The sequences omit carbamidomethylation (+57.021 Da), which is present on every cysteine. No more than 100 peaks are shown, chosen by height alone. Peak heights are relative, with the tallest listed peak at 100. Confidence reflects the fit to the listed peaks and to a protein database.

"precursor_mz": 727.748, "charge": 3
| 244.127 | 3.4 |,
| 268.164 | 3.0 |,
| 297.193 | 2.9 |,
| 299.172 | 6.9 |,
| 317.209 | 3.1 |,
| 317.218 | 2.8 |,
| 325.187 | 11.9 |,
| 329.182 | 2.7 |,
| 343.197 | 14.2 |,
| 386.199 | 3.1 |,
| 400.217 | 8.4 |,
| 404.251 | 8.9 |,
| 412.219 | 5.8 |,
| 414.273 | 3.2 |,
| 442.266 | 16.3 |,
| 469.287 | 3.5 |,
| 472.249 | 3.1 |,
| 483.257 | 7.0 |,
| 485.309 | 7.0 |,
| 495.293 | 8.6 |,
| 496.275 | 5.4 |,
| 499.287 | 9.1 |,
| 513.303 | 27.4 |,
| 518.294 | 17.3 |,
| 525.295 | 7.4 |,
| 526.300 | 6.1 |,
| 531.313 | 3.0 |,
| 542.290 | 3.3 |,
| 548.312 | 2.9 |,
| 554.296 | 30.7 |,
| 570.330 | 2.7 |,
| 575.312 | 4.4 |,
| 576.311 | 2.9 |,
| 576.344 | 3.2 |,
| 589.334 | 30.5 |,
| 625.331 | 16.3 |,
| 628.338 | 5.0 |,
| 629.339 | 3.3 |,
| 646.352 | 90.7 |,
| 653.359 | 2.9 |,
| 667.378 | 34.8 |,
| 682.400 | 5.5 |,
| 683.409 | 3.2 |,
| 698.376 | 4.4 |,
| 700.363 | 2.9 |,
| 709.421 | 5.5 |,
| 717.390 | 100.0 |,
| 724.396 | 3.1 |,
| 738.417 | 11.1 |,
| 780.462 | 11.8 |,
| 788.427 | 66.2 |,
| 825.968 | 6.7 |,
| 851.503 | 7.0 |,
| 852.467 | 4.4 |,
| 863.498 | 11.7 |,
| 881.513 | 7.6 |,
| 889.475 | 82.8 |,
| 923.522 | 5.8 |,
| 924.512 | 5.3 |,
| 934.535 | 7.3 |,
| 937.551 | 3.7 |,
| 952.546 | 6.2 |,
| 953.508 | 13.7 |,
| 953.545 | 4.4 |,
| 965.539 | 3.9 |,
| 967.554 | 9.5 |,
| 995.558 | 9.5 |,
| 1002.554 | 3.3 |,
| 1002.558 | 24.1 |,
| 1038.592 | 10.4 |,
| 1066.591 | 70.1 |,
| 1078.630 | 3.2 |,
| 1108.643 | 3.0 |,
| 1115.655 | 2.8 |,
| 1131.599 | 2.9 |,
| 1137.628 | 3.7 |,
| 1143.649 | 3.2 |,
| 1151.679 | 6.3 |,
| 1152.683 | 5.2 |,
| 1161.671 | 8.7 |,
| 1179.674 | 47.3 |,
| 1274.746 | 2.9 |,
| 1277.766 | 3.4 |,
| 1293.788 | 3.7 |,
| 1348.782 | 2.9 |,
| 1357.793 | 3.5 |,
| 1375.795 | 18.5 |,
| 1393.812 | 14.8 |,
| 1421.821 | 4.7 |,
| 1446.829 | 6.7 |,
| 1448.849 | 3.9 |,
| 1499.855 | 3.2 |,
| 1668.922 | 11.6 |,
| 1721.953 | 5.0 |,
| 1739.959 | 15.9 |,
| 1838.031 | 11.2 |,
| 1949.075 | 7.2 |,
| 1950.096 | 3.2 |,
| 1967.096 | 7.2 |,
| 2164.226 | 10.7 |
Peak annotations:
- y3 +GLK, 317.218
- y4 +S, 404.251
- y5 +N, 518.294
- y6 +A, 589.334
- y7 +G, 646.352
- y8 +A, 717.390
- y9 +A, 788.427
- y10 +T, 889.475
- y11 +L, 1002.558
- y18, 1668.922
- y19 +A, 1739.959
- y21 +QV, 1967.096
- b3 +LTQ, 343.197
- b4 +V, 442.266
- b5 +A, 513.303
- b9, 924.512
- b10 +A, 995.558
- b11 +A, 1066.591
- b12 +I, 1179.674
- b14 +LT, 1393.812
- y7-H2O, 628.338
- y8-NH3, 700.363
- y18-H2O²⁺, 825.968
- y19-H2O, 1721.953
- y21-H2O, 1949.075
- b3-H2O, 325.187
- b5-H2O, 495.293
- b5-NH3, 496.275
- b12-H2O, 1161.671
- b13-H2O, 1274.746
- b14-H2O, 1375.795
- b15-H2O, 1446.829
- a4, 414.273
- a5, 485.309
- a10, 967.554
- a11, 1038.592
- a12, 1151.679
- int. VAP, 268.164
- int. PAK, 297.193
- int. QVA, 299.172
- int. TQV, 329.182
- int. TQVA, 400.217
- int. PAKD, 412.219
- int. PAKDA, 483.257
- int. PAKDAA, 554.296
- y7-H2O M+1, 629.339
- a12 M+1, 1152.683
Likeliest peptide: LTQVAPAKDAAILTAAGANSGLK
Certainty: 0.99
Chemical formula: C95H165N27O31
Calculated mass: 2180.2165 Da
Backbone bonds with an ion: 16 of 22
Source protein: OmpW family outer membrane cation channel (ompW, A0A0H3C811)
Residues: 38-60
Protein's organism: Caulobacter vibrioides
Measured neutral mass: 2180.222 Da

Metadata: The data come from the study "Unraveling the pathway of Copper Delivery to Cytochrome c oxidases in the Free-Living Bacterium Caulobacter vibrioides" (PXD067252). The sample comes from Caulobacter vibrioides NA1000. Sample details: strain: NA1000; material: whole cells. Digestion: trypsin. The instrument was timsTOF Pro.